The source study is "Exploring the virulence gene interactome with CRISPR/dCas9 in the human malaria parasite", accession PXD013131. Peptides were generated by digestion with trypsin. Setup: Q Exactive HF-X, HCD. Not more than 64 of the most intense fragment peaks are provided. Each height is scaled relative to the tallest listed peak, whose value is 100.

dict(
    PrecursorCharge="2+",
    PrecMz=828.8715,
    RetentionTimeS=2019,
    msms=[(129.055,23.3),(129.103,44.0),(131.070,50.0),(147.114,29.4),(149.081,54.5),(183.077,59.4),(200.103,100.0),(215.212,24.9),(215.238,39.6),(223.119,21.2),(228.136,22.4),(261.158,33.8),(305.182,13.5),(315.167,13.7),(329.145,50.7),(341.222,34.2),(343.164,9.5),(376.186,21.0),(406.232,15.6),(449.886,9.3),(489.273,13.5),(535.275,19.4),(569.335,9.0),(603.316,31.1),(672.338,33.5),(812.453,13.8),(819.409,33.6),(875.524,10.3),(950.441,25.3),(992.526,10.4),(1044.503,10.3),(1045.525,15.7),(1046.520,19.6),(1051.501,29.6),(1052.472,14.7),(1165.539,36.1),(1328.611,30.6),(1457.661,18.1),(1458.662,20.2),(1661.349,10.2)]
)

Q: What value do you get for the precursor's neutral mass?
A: It comes to 1655.728 Da, via (m/z − 1.00728) × 2.

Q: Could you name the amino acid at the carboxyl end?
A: Lysine [K].

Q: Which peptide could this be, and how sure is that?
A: AQEYNTMFHETSAK, 99%

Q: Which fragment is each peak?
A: y(1) (147.11), y(3) (305.18), y(4) (406.23), y(5) (535.28), y(6) (672.34), y(7) (819.41), y(8) (950.44), y(9) (1051.50), y(10) (1165.54), y(11) (1328.61), y(12) (1457.66), b(2) (200.10), b(3) (329.15), y(1)-H2O (129.10), b(2)-NH3 (183.08), y(12) isotope (1458.66)

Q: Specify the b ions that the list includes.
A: b2 and b3.